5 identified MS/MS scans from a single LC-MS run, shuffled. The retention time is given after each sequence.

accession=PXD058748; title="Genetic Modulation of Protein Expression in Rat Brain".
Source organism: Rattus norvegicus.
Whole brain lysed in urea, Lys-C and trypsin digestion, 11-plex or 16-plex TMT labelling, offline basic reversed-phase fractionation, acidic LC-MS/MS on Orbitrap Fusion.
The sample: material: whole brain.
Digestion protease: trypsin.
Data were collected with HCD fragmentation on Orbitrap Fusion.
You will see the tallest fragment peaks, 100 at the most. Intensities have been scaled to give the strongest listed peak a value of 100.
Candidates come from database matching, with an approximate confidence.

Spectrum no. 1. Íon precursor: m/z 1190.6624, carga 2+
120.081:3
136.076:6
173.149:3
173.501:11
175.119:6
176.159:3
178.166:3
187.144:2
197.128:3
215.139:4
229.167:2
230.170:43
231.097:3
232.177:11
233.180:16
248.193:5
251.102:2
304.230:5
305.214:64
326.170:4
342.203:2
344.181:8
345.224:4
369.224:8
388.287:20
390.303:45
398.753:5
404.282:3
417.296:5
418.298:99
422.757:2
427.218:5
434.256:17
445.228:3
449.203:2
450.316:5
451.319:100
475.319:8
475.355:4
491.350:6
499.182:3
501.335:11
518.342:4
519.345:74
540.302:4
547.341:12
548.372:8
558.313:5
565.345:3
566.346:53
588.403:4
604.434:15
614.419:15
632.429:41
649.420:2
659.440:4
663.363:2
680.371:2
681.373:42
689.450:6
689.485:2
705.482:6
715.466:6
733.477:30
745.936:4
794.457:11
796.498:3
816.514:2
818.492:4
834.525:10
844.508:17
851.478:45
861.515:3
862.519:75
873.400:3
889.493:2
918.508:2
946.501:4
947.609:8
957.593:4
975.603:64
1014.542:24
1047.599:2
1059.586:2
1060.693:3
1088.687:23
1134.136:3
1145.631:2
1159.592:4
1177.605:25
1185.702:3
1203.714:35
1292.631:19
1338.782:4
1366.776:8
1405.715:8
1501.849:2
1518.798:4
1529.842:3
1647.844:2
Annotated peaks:
* 136.076 = Imm-Y
* 187.144 = int TL-CO
* 197.128 = int TL-H2O
* 215.139 = int TL
* 231.097 = int TE
* 305.214 = cleaved tag
* 326.170 = int LTE-H2O
* 342.203 = int LID
* 344.181 = int LTE
* 390.303 = a1
* 418.298 = b1
* 445.228 = int TLTE
* 449.203 = int YGID
* 451.319 = y1
* 491.350 = a2
* 499.182 = int DYYG
* 501.335 = b2-H2O
* 519.345 = b2
* 566.346 = y2
* 604.434 = a3
* 614.419 = b3-H2O
* 632.429 = b3
* 663.363 = y3-H2O
* 681.373 = y3
* 705.482 = a4
* 715.466 = b4-H2O
* 733.477 = b4
* 794.457 = y4
* 834.525 = a5
* 844.508 = b5-H2O
* 851.478 = y5
* 862.519 = b5
* 947.609 = a6
* 957.593 = b6-H2O
* 975.603 = b6
* 1014.542 = y6
* 1060.693 = a7
* 1088.687 = b7
* 1159.592 = y7-H2O
* 1177.605 = y7
* 1185.702 = b8-H2O
* 1203.714 = b8
* 1292.631 = y8
* 1338.782 = a9
* 1366.776 = b9
* 1405.715 = y9
* 1501.849 = a10
* 1518.798 = y10
* 1529.842 = b10
* 1647.844 = y11
Top hit: (tmtpro)-LTLTELIDYYGIDDK(tmtpro) [firm, 99%]
RT: 98.1 min

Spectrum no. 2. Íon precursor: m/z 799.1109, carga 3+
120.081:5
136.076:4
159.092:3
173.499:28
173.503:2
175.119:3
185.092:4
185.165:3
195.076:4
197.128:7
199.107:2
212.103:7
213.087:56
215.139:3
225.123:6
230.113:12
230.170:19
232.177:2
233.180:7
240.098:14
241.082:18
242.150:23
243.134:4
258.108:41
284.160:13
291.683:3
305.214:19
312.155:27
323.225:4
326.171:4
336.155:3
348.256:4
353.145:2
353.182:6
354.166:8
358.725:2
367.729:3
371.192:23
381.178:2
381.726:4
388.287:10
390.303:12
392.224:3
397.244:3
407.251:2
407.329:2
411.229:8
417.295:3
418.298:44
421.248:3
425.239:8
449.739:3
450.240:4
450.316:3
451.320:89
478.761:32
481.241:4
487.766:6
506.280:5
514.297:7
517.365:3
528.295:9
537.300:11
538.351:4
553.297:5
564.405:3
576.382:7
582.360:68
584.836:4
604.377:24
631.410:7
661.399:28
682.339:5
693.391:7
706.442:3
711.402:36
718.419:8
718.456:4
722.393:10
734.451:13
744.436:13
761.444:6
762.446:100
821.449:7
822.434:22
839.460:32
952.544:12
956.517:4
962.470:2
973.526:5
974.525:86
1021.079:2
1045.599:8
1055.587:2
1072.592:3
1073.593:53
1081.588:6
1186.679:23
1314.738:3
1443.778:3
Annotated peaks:
* 159.092 = Imm-W
* 185.092 = int PD-CO
* 199.107 = int TP
* 213.087 = int PD
* 215.139 = int EI-CO
* 225.123 = int EI-H2O
* 230.113 = int QE-CO
* 240.098 = int QE-H2O
* 242.150 = int IQ
* 243.134 = int EI
* 258.108 = int QE
* 291.683 = y2 2+
* 305.214 = cleaved tag
* 312.155 = int PDV
* 353.182 = int IQE-H2O
* 371.192 = int IQE
* 390.303 = a1
* 411.229 = y4-H2O 2+
* 418.298 = b1
* 425.239 = int PDVI
* 451.320 = y1
* 553.297 = int PDVIQ
* 576.382 = a2
* 582.360 = y2
* 604.377 = b2
* 661.399 = b3
* 682.339 = int PDVIQE
* 693.391 = y3-H2O
* 711.402 = y3
* 734.451 = a4
* 744.436 = b4-H2O
* 762.446 = b4
* 821.449 = y4-H2O
* 822.434 = y4-NH3
* 839.460 = y4
* 952.544 = y5
* 956.517 = b6-H2O
* 974.525 = b6
* 1045.599 = a7
* 1055.587 = b7-H2O
* 1073.593 = b7
* 1081.588 = y6
* 1186.679 = b8
* 1314.738 = b9
* 1443.778 = b10
Top hit: (tmtpro)-LWGTPDVIQEIQEMK(tmtpro) [firm, 99%]
RT: 97.1 min

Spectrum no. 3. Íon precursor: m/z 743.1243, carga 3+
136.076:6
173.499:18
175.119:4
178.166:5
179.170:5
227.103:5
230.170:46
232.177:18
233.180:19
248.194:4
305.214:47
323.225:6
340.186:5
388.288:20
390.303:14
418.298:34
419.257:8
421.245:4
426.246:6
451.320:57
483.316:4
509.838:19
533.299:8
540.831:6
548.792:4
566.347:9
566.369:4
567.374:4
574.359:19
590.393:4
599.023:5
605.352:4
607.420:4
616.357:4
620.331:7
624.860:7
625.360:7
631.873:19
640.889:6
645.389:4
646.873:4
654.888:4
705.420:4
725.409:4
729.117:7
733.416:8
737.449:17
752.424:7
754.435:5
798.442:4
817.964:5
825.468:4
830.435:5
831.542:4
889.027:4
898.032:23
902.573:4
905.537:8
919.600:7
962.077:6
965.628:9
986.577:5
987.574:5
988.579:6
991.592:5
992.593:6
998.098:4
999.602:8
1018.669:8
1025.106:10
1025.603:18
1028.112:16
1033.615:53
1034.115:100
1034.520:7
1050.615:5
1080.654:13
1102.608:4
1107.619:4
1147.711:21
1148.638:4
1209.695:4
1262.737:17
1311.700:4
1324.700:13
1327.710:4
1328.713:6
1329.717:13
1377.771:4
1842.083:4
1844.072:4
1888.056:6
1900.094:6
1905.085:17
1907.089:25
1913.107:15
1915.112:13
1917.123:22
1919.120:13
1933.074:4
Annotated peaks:
* 305.214 = cleaved tag
* 390.303 = a1
* 418.298 = b1
* 451.320 = y1
* 483.316 = b3 2+
* 509.838 = y6 2+
* 540.831 = b4 2+
* 574.359 = y7 2+
* 590.393 = y2-NH3
* 605.352 = b5 2+
* 607.420 = y2
* 631.873 = y8 2+
* 654.888 = b6 2+
* 737.449 = p-NH3 3+
* 754.435 = b8 2+
* 831.542 = y4-NH3
* 889.027 = b10 2+
* 902.573 = y5-NH3
* 905.537 = y10 2+
* 919.600 = y5
* 965.628 = b3
* 1018.669 = y6
* 1080.654 = b4
* 1147.711 = y7
* 1209.695 = b5
* 1262.737 = y8
* 1377.771 = y9
Top hit: (tmtpro)-LK(tmtpro)DDEVAQLRK(tmtpro) [firm, 99%]
RT: 45.3 min

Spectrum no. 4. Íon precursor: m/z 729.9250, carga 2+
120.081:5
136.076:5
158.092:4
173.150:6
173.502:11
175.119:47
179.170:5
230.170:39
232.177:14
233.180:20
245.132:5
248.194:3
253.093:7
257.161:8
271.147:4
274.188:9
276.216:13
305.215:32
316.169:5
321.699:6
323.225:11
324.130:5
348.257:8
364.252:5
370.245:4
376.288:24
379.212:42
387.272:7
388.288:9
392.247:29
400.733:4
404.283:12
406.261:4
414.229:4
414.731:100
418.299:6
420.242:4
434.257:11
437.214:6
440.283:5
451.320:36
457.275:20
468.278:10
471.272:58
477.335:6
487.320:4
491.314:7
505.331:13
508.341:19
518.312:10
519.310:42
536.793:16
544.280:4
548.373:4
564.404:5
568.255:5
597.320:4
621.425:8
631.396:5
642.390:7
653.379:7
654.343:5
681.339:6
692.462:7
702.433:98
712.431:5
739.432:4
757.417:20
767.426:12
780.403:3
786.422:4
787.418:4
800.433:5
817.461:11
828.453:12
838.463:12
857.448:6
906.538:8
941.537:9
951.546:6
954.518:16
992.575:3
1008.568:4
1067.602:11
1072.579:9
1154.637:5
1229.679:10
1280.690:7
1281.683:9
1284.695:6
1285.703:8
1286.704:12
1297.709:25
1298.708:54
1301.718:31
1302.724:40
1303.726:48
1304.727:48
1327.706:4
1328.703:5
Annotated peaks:
* 158.092 = y1-NH3
* 175.119 = y1
* 257.161 = y2-NH3
* 274.188 = y2
* 305.215 = cleaved tag
* 316.169 = int AIM
* 324.130 = int HDA
* 364.252 = a1
* 370.245 = y3-NH3
* 387.272 = y3
* 392.247 = b1
* 414.731 = b5 2+
* 437.214 = int LHDA
* 471.272 = b6 2+
* 477.335 = a2
* 487.320 = b2-H2O
* 505.331 = b2
* 518.312 = y4
* 536.793 = b7 2+
* 631.396 = y5
* 642.390 = b3
* 702.433 = y6
* 757.417 = b4
* 800.433 = y7-NH3
* 817.461 = y7
* 828.453 = b5
* 941.537 = b6
* 954.518 = y8
* 1067.602 = y9
* 1072.579 = b7
Top hit: (tmtpro)-SLHDAIMIVR [firm, 99%]
RT: 55.7 min

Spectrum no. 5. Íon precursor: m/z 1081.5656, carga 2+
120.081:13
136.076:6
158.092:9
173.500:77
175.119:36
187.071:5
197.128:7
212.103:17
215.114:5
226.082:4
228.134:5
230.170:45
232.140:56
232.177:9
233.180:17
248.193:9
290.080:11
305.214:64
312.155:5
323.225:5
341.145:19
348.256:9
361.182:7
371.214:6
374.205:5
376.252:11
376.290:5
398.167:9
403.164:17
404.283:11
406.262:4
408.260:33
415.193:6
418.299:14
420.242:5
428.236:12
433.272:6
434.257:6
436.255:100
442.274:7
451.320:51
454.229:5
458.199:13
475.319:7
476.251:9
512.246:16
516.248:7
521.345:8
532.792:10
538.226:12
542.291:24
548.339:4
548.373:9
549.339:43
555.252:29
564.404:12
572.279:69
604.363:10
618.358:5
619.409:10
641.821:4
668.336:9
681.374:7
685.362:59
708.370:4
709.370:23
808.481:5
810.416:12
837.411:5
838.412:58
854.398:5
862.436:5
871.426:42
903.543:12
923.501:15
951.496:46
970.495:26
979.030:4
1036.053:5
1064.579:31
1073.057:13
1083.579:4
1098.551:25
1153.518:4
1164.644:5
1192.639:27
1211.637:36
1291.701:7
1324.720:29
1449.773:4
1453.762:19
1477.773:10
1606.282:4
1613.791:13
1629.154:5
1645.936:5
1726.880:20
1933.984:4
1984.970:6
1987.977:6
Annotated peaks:
* 158.092 = y1-NH3
* 175.119 = y1
* 187.071 = int GE
* 212.103 = int PN
* 215.114 = y2-NH3
* 228.134 = int QV
* 232.140 = y2
* 290.080 = int C(cam)E
* 305.214 = cleaved tag
* 341.145 = int PNE
* 361.182 = y3
* 398.167 = int PNEG
* 403.164 = int LC(cam)E
* 408.260 = a1
* 436.255 = b1
* 454.229 = int ELPN
* 458.199 = y4-NH3
* 516.248 = int LC(cam)EI
* 521.345 = a2
* 549.339 = b2
* 555.252 = y5-NH3
* 572.279 = y5
* 668.336 = y6-NH3
* 681.374 = a3
* 685.362 = y6
* 709.370 = b3
* 810.416 = a4
* 838.412 = b4
* 854.398 = y8-NH3
* 871.426 = y8
* 923.501 = a5
* 951.496 = b5
* 970.495 = y9
* 1064.579 = b6
* 1073.057 = p-NH3 2+
* 1098.551 = y10
* 1164.644 = a7
* 1192.639 = b7
* 1211.637 = y11
* 1291.701 = b8
* 1324.720 = y12
* 1449.773 = a10
* 1453.762 = y13
* 1477.773 = b10
* 1613.791 = y14
* 1726.880 = y15
Top hit: (tmtpro)-MLC(cam)EILQVGELPNEGR [firm, 99%]
RT: 95.2 min